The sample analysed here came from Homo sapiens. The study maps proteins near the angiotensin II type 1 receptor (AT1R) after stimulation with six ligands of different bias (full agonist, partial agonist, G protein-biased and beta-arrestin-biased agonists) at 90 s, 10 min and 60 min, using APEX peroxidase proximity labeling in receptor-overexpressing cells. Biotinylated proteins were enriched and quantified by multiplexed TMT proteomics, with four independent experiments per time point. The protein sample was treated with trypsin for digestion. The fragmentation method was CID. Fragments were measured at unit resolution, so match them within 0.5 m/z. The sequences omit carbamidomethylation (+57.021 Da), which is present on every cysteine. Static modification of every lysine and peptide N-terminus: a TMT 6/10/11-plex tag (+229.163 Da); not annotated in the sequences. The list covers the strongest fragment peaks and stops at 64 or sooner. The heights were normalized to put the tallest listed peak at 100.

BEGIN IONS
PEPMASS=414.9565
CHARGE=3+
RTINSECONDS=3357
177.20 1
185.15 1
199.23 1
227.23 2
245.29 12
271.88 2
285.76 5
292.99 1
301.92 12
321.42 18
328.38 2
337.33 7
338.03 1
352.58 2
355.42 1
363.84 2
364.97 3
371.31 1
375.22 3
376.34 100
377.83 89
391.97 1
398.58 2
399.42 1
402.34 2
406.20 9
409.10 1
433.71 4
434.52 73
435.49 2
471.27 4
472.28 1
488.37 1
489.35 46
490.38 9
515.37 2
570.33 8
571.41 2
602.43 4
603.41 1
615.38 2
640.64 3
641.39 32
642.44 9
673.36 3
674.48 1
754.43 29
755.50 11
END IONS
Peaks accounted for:
y1 +K	376.34
y2 +L	489.35
y2^2	245.29
y3 +L	602.43
y3^2	301.92
y4 +A	673.36
y4^2	337.33
b3 +QLV	570.33
b4 +A	641.39
b4^2	321.42
b5 +L	754.43
b5^2	377.83
b6^2 +L	434.52
y2 iso1	490.38
b3 iso1	571.41
y3 iso1	603.41
b4 iso1	642.44
y4 iso1	674.48
b5 iso1	755.50
Proposed peptides:
1. QLVALLK | highly likely
2. QLVAILK | less likely
Formula: C53[13C]8H109N11[15N]2O13; Intensity explained: 88%; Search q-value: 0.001; Precursor neutral mass: 1241.848 Da